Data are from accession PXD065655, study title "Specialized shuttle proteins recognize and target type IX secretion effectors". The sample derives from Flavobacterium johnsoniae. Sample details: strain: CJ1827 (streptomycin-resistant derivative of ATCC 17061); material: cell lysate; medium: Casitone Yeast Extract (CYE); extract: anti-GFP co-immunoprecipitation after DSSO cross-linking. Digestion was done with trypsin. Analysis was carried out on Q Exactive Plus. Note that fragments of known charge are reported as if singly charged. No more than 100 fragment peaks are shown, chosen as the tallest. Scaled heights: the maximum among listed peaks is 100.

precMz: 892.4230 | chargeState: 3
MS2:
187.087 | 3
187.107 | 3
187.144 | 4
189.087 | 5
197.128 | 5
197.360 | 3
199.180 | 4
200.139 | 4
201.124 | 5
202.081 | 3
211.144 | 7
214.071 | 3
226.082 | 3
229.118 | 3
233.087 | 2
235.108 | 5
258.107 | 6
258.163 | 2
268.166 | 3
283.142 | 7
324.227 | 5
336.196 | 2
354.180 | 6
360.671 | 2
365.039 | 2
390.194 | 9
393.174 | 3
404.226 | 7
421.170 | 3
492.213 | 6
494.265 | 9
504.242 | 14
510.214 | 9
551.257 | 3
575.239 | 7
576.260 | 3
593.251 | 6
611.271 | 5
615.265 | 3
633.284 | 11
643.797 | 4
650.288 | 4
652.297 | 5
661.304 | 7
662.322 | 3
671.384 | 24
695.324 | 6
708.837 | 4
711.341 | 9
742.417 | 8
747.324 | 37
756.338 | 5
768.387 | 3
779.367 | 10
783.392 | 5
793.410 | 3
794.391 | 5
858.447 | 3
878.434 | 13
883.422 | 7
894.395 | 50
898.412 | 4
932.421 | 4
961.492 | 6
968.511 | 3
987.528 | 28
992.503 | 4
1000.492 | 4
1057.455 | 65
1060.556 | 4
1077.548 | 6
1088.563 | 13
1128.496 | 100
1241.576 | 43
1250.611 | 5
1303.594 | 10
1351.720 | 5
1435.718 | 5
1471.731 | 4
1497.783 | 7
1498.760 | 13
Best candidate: TSSYATGPANLGNSLIAYFNEND(+57.02)AK
Match confidence: possible, 40%
Also possible: none
Annotation: 187.087 [y3-NH3(2+)], 189.087 [b2], 200.139 [y2-H2O], 201.124 [y2-NH3], 202.081 [int NS], 235.108 [int YA], 258.107 [b3-H2O], 283.142 [int PAN], 390.194 [y3], 393.174 [int YATG], 421.170 [b4-H2O], 492.213 [b5-H2O], 504.242 [y4], 510.214 [b5], 593.251 [b6-H2O], 611.271 [b6], 615.265 [y5-H2O], 633.284 [y5], 747.324 [y6], 894.395 [y7], 1057.455 [y8], 1128.496 [y9], 1241.576 [y10], 1303.594 [b14-H2O]